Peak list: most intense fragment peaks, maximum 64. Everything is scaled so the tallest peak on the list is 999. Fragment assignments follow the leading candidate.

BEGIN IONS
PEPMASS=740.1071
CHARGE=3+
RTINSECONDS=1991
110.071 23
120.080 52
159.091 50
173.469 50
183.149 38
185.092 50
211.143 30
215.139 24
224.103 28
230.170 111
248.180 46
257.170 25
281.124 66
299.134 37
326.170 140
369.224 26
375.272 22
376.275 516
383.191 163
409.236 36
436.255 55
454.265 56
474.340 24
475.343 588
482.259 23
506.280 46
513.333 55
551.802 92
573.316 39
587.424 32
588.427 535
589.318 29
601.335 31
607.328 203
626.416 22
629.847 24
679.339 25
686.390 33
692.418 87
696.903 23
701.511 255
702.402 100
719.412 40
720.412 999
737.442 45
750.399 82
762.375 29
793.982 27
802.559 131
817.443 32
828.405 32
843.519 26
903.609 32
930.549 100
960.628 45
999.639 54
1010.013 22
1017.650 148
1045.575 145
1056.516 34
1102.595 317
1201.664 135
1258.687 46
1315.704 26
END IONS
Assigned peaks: 376.275 = y1; 475.343 = y2; 588.427 = y3; 701.511 = y4; 802.559 = y5; 903.609 = y6; 960.628 = y7; 1017.650 = y8; 506.280 = b2; 607.328 = b3; 720.412 = b4; 930.549 = b6; 1045.575 = b7; 1102.595 = b8; 1201.664 = b9; 1258.687 = b10; 1315.704 = b11; 999.639 = y8-H2O; 692.418 = y12-H2O^2; 589.318 = b3-H2O; 702.402 = b4-H2O; 183.149 = internal IP-CO; 211.143 = internal IP; 215.139 = internal TI; 326.170 = internal PLD; 383.191 = internal PLDG; 482.259 = internal PLDGV; 120.080 = immonium F; 230.170 = tag ion
ID: (tmt)-FETIPLDGVGGTTLLVK(tmt)
Conf.: 99%
PTMs: a TMT 6/10/11-plex tag on the N-terminus and a TMT 6/10/11-plex tag on K17
Chemical formula: C97[13C]8H174N20[15N]2O29
Calculated mass: 2217.3026 Da
Precursor error: -1.4 ppm
Matched intensity: 79%
Bonds covered: 14 of 16
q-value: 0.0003
Stretches of unproven order: F1-E2, P5-L6

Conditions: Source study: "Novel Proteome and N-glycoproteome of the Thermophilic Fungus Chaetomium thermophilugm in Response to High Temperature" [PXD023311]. The origin of the sample is Thermochaetoides thermophila. The sample: strain: CGMCC 3.17990; material: mycelium; medium: CCM medium; time: 3 days growth; temperature: 30, 50 and 55 °C mixed in one TMT set; fraction: 13. The protease here was trypsin. MS2 spectra: HCD, acquired on Q Exactive Plus.